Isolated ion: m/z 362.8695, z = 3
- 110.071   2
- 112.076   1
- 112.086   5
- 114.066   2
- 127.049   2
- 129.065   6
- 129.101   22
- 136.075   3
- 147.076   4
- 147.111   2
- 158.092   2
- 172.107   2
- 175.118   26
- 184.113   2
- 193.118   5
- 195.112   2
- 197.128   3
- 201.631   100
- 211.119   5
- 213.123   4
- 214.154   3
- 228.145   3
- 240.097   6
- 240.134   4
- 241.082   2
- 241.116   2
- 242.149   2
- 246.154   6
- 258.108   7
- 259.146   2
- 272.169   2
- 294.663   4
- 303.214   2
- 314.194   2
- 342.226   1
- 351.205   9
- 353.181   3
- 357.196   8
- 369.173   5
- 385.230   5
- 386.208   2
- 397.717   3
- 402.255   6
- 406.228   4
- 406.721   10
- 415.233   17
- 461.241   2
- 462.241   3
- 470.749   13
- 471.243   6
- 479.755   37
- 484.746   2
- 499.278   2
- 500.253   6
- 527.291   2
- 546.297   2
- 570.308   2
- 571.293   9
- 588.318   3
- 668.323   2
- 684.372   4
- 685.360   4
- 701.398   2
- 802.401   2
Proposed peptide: KEQLADARR
Certainty: 99%
Runners-up: none
Modifications: none
Molecular formula: C44H79N17O15
Theoretical neutral mass: 1085.5942 Da
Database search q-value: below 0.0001
Protein's organism: Homo sapiens
Observed mass: 1085.587 Da
Order taken from the database: A7-R8
Marked peaks:
ion	m/z
immonium R-NH3	112.086
y1-NH3	158.092
y1	175.118
y3-NH3²⁺	193.118
y3²⁺	201.631
int QL-CO	214.154
int AR	228.145
int EQ-H2O	240.097
b2-H2O	240.134
b2-NH3	241.116
int QL	242.149
int EQ	258.108
y4²⁺	259.146
y5²⁺	294.663
y2-NH3	314.194
y6²⁺	351.205
parent-NH3³⁺	357.196
b3-NH3	369.173
y3-NH3	385.230
y3	402.255
y7-H2O²⁺	406.228
y7-NH3²⁺	406.721
y7²⁺	415.233
y8-H2O²⁺	470.749
y8-NH3²⁺	471.243
y8²⁺	479.755
y4-NH3	500.253
y5-H2O	570.308
y5-NH3	571.293
y5	588.318
b6-NH3	668.323
y6-NH3	684.372
y6	701.398

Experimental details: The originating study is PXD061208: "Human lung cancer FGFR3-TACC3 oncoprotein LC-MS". Taxonomy: Homo sapiens. The sample: strain: A549; material: cell lysate immunoprecipitate; extract: anti-FLAG immunoprecipitation. The enzyme used for digestion was trypsin. MS2 spectra: HCD, acquired on Orbitrap Exploris 480.